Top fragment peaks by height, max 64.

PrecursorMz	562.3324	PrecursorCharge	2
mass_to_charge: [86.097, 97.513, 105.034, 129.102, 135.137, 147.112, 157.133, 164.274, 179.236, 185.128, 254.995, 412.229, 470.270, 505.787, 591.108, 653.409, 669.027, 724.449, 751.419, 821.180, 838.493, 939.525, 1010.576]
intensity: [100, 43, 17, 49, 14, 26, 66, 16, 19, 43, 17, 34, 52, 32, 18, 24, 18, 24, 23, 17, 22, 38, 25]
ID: IATNALKGHAK
Confidence: 99%
Runners-up: none
PTMs: none; Cleavages seen: 7 of 10
Fragment annotation: immonium L/I at 86.097; a2 at 157.133; y9^2+ at 470.270; y1-H2O at 129.102; b2 at 185.128; y9 at 939.525; y4 at 412.229; y10^2+ at 505.787; y1 at 147.112; y10 at 1010.576; y6 at 653.409; y7 at 724.449; y8 at 838.493

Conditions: Species in the dataset: Homo sapiens and Mus musculus. The digesting enzyme was trypsin. Source instrument: Q Exactive.